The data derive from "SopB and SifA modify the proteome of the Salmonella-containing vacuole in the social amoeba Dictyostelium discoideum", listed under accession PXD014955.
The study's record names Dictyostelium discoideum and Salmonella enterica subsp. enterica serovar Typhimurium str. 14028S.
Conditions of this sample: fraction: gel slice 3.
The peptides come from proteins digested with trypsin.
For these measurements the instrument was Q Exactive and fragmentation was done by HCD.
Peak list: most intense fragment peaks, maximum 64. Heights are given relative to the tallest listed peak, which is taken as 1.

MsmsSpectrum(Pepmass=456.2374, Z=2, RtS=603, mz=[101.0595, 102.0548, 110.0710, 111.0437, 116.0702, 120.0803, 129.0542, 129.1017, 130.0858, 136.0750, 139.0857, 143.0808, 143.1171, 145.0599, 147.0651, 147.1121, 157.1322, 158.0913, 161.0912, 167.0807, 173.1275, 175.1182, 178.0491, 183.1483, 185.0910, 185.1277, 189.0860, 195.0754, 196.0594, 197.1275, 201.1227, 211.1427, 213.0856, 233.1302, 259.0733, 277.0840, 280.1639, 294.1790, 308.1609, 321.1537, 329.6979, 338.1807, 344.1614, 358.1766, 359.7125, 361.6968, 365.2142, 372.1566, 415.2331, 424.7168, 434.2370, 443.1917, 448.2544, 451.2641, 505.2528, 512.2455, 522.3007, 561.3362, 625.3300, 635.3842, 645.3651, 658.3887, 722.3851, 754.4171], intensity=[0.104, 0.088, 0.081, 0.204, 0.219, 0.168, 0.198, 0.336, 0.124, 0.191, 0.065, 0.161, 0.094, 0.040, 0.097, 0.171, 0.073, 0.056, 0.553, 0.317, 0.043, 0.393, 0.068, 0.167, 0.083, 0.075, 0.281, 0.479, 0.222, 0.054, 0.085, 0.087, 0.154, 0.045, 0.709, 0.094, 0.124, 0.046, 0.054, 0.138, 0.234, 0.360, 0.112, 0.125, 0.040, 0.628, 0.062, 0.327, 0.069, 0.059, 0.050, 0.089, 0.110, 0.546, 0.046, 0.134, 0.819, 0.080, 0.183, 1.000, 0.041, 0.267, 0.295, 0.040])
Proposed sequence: EM(ox)LALYR
Match confidence: 99%
Intensity explained: 40%; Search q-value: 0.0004; Protein: Protein SEY1 homolog (DDB_0206311, Q54W90); Position in protein: 395-401; Protein's organism: Dictyostelium discoideum; Observed mass: 910.460 Da
Peaks accounted for: 175.12 [y1], 338.18 [y2], 451.26 [y3], 522.30 [y4], 635.38 [y5], 277.08 [b2], 158.09 [y1-17], 321.15 [y2-17], 434.24 [y3-17], 213.09 [b2-64], 259.07 [b2-18], 372.16 [b3-18], 443.19 [b4-18], 102.05 [a1], 136.08 [immonium Y]